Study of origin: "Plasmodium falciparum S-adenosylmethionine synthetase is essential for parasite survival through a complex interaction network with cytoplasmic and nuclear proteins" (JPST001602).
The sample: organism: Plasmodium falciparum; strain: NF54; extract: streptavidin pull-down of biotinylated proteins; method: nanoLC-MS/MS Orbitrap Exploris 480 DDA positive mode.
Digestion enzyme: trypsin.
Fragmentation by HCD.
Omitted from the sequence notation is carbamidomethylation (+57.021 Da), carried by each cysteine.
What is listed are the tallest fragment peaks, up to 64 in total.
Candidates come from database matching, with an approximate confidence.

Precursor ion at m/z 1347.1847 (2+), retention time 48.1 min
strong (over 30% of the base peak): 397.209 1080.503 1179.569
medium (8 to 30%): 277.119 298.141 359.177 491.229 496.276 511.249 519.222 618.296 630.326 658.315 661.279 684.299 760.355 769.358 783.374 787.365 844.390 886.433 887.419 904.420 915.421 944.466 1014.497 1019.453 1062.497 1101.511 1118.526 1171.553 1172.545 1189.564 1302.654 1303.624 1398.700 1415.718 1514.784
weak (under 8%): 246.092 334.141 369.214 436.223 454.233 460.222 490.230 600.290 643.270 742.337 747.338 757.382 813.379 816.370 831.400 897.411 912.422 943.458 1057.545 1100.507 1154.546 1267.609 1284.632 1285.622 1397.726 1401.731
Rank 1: NMITGTSQADVALLVVPAEVGGFEGAF (confidence 0.99)
Mods: none; Molecular formula: C120H189N29O39S; Mass error: +4.8 ppm; Matched intensity: 59%; Bonds covered: 15 of 26; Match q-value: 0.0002; Neutral mass: 2692.355 Da; Specificity: one end was not made by the enzyme; Order taken from the database: N1-M2, G5-T6, S7-A9, P17-A18, G21-F27
Peak assignments: {"246.092": "b2", "277.119": "internal FE", "298.141": "internal PAE", "334.141": "internal GFE", "359.177": "b3", "397.209": "internal VPAE", "454.233": "internal PAEVG", "460.222": "b4", "600.290": "b6-H2O", "618.296": "b6", "684.299": "y7", "783.374": "y8", "816.370": "b8-NH3", "904.420": "b9", "912.422": "y9", "1019.453": "b10", "1062.497": "y11-H2O", "1080.503": "y11", "1100.507": "b11-H2O", "1101.511": "b11-NH3", "1118.526": "b11", "1171.553": "b12-H2O", "1172.545": "b12-NH3", "1179.569": "y12", "1189.564": "b12", "1284.632": "b13-H2O", "1285.622": "b13-NH3", "1302.654": "b13", "1397.726": "b14-H2O", "1398.700": "b14-NH3", "1415.718": "b14", "1514.784": "b15"}